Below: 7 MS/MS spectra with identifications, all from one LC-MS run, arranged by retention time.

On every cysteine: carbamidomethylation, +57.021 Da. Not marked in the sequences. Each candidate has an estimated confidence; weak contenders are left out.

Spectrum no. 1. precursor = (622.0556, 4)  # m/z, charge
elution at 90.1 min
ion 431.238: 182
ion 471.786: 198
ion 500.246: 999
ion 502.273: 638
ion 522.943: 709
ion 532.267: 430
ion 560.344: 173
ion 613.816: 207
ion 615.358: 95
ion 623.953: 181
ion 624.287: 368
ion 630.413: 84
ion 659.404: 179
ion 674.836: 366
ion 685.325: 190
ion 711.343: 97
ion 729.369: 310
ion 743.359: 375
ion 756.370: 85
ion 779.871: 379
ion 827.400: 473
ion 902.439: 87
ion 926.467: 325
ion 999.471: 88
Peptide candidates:
* RGEVDAGAAVHIGDHPGDDIAGAQR selected as M+1 0.90
Theoretical neutral mass: 2483.1902 Da
Matched intensity: 73%
Order not fixed by the main ion series: R1-G7, I12-D14, G17-D19, G22-R25
Peak annotations: 500.246 = y10²⁺, 502.273 = y5, 827.400 = b9, 532.267 = b11²⁺, 779.871 = y15²⁺, 743.359 = b15²⁺, 624.287 = b19³⁺ 13C, 674.836 = b14²⁺, 926.467 = b10, 685.325 = b7, 431.238 = y4, 623.953 = b19³⁺, 711.343 = y14²⁺, 615.358 = y6, 902.439 = y9, 756.370 = b8

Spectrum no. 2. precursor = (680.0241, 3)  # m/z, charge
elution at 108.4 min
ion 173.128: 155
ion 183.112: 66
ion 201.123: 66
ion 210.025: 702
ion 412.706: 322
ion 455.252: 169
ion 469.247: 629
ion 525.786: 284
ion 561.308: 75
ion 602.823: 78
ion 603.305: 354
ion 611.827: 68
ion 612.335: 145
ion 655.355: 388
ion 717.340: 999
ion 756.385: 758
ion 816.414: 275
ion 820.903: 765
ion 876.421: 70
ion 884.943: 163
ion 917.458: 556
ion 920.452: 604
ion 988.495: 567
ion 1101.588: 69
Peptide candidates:
* FGPQKHEIIATVNSFHGR 0.90
Theoretical neutral mass: 2037.0544 Da
Matched intensity: 62%
Source protein: Acetylornithine aminotransferase (argD, P59319)
Organism: Pseudomonas putida
Order not fixed by the main ion series: F1-E7, S14-R18
Peak annotations: 717.340 = y6, 469.247 = b8²⁺, 920.452 = b8-NH3, 988.495 = y9, 917.458 = y8, 603.305 = y5, 412.706 = b7²⁺, 525.786 = b9²⁺, 816.414 = y7, 173.128 = int. TV-CO, 602.823 = b11-H2O²⁺, 561.308 = b10²⁺, 1101.588 = y10, 611.827 = b11²⁺, 183.112 = int. TV-H2O, 201.123 = int. TV

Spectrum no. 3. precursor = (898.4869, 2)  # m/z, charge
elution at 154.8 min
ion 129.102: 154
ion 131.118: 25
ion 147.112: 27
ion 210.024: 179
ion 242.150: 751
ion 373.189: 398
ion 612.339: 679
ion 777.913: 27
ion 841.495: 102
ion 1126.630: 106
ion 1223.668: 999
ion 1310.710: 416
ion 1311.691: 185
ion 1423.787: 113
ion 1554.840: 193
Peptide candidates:
* LQMLSPPQLDELQRK 0.90
Theoretical neutral mass: 1794.9662 Da
Matched intensity: 89%
Source protein: LPS-assembly lipoprotein LptE (lptE, Q88DN0)
Organism: Pseudomonas putida
Order not fixed by the main ion series: L1-Q2, P7-R14
Peak annotations: 1223.668 = y10, 242.150 = b2, 612.339 = y10²⁺, 1310.710 = y11, 373.189 = b3, 1554.840 = y13, 129.102 = y1-H2O, 1423.787 = y12, 1126.630 = y9, 777.913 = y13²⁺, 147.112 = y1

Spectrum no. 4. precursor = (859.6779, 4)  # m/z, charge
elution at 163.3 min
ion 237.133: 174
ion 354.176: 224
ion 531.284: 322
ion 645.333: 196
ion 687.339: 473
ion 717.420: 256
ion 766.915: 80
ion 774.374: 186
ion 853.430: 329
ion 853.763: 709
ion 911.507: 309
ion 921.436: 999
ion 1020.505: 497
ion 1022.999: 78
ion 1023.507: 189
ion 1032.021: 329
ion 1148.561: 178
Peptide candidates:
* HVSSEVVFLHQGLVEEQGSPQQVFENPTSAR 0.90
Theoretical neutral mass: 3434.6855 Da
Matched intensity: 65%
Source protein: Arginine/ornithine transport ATP-binding protein AotP (aotP, Q88R51)
Organism: Pseudomonas putida
Order not fixed by the main ion series: H1-V2, S3-V14, E15-S19, P20-Q21, P27-R31
Peak annotations: 921.436 = y8, 1020.505 = y9, 687.339 = y12²⁺, 531.284 = y5, 354.176 = int. PQQ, 645.333 = y6, 1023.507 = b19-H2O²⁺ 13C, 774.374 = y7, 1148.561 = y10, 237.133 = b2, 766.915 = b14²⁺, 1022.999 = b19-H2O²⁺

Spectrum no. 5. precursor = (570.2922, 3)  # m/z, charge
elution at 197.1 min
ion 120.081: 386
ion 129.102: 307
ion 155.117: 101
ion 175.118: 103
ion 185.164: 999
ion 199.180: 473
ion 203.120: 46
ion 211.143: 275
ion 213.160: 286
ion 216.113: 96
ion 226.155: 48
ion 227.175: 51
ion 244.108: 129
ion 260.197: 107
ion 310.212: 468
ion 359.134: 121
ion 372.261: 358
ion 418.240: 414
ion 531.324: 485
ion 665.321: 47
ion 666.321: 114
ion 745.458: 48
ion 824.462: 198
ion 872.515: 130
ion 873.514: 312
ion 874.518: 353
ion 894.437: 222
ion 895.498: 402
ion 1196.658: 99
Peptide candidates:
* VMTETCIETIIATAR 0.90
Theoretical neutral mass: 1707.8535 Da
Matched intensity: 15%
Source protein: DNA repair protein RadA (radA, Q88E24)
Organism: Pseudomonas putida
Order not fixed by the main ion series: V1-E8, T9-I10, A12-A14
Peak annotations: 531.324 = y5, 418.240 = y4, 175.118 = y1, 745.458 = y7, 203.120 = a2

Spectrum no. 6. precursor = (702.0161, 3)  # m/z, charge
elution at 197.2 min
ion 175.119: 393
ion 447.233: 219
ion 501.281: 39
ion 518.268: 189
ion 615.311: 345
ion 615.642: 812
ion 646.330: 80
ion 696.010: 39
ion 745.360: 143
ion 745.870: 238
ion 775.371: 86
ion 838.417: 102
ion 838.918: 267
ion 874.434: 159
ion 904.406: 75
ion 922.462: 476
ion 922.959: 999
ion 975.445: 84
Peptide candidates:
* ALNVNVEELFAEEQAGQSR 0.90
Theoretical neutral mass: 2103.0233 Da
Matched intensity: 25%
Source protein: Transcriptional regulator (Cro/CI family) (PP_3125, Q88I76)
Organism: Pseudomonas putida
Order not fixed by the main ion series: A1-F10, G16-S18
Peak annotations: 175.119 = y1, 447.233 = y4, 518.268 = y5, 775.371 = y7, 975.445 = y9, 646.330 = y6, 904.406 = y8, 696.010 = p-H2O³⁺

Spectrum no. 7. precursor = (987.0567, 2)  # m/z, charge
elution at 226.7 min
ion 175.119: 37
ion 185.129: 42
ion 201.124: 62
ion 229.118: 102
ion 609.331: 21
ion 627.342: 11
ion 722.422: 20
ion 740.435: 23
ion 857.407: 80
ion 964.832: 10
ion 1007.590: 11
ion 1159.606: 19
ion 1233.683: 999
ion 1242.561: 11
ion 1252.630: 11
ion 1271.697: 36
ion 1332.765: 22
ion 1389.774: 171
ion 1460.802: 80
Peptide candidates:
* ALLSQAGVPEGTVITLFTR 0.90
Theoretical neutral mass: 1972.0993 Da
Matched intensity: 83%
Source protein: Dipeptide ABC transporter-periplasmic binding protein (dppA-I, Q88PG8)
Organism: Pseudomonas putida
Order not fixed by the main ion series: A1-L2, L3-Q5, P9-E10, G11-T18
Peak annotations: 1233.683 = y11, 1389.774 = y13, 1460.802 = y14, 201.124 = int. LS, 185.129 = b2, 175.119 = y1, 740.435 = b8, 1332.765 = y12, 722.422 = b8-H2O, 1007.590 = y9

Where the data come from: The sample analysed here came from Pseudomonas putida KT2440. Sample conditions: strain: PaW85 (KT2440 isogenic); material: whole cells; genotype: truA deletion; medium: M9 glucose + casamino acids; time: mid-log phase. Proteins were subjected to digestion with trypsin. The mass spectrometer used for acquisition was LTQ Orbitrap XL.